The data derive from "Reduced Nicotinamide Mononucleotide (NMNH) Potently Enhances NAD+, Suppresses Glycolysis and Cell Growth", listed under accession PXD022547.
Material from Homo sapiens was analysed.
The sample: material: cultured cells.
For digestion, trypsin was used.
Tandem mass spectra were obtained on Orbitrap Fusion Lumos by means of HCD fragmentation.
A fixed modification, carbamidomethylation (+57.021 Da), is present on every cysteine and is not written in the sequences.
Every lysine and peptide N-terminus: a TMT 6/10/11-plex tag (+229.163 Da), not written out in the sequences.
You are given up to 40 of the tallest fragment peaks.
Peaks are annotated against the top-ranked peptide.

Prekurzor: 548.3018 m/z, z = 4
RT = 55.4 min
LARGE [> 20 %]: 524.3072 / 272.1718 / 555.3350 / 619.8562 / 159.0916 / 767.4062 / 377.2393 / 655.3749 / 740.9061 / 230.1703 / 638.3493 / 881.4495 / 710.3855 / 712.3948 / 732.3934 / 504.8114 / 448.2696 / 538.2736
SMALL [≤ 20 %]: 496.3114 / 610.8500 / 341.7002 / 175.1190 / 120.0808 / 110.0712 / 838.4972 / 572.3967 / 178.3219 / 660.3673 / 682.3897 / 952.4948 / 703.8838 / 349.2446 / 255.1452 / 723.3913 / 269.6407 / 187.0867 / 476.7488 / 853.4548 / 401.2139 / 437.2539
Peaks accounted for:
ion	m/z
Imm-H	110.0712
Imm-F	120.0808
Imm-W	159.0916
y1	175.1190
cleaved tag	230.1703
y2-NH3	255.1452
y4 2+	269.6407
y2	272.1718
a1	349.2446
b1	377.2393
y3	401.2139
y9 3+	437.2539
y5 2+	448.2696
a2	496.3114
y6 2+	504.8114
b2	524.3072
y4	538.2736
y7 2+	555.3350
internal TLK	572.3967
y8-H2O 2+	610.8500
y8 2+	619.8562
y9 2+	655.3749
a3	682.3897
y10-NH3 2+	703.8838
b3	710.3855
y10 2+	712.3948
y11-NH3 2+	732.3934
y11 2+	740.9061
b4	767.4062
a5	853.4548
b5	881.4495
b6	952.4948
Sequences that fit:
- FFWGNAETLKHEPR	0.99
Chemical formula: C97[13C]8H154N24[15N]2O25
Precursor mass error: -0.3 ppm
Matched intensity: 90%
Cleavages seen: 13 of 13
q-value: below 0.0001
From protein: Nardilysin (NRDC, O43847)
Location: 343-356
Observed mass: 2189.178 Da
Order not fixed by the main ion series: none